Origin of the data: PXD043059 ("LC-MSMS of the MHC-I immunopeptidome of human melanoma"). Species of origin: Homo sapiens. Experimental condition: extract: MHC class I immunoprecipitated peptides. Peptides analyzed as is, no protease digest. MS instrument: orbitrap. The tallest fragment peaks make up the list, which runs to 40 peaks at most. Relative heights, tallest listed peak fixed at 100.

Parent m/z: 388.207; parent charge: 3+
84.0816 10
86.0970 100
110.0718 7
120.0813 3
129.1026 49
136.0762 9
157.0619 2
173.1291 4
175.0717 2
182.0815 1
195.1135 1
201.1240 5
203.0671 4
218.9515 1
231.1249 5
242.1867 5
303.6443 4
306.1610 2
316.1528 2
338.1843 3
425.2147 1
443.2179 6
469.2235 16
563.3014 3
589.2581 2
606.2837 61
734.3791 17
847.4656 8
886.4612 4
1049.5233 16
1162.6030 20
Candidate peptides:
- LSDLKHMRY: 0.99
Monoisotopic mass: 1161.5965 Da
Explained intensity: 79%
Backbone bonds with an ion: 8 of 8
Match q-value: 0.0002
Residues the ladder does not order: none
Identified fragments:
| m/z | ion |
|---|---|
| 84.0816 | Imm-K-NH3 |
| 86.0970 | Imm-L/I |
| 110.0718 | Imm-H |
| 136.0762 | Imm-Y |
| 173.1291 | a2 |
| 175.0717 | SD-CO internal |
| 182.0815 | y1 |
| 201.1240 | b2 |
| 203.0671 | SD internal |
| 242.1867 | LK internal |
| 303.6443 | y4 2+ |
| 316.1528 | b3 |
| 338.1843 | y2 |
| 469.2235 | y3 |
| 589.2581 | y4-NH3 |
| 606.2837 | y4 |
| 734.3791 | y5 |
| 847.4656 | y6 |
| 1049.5233 | y8 |
| 1162.6030 | prec |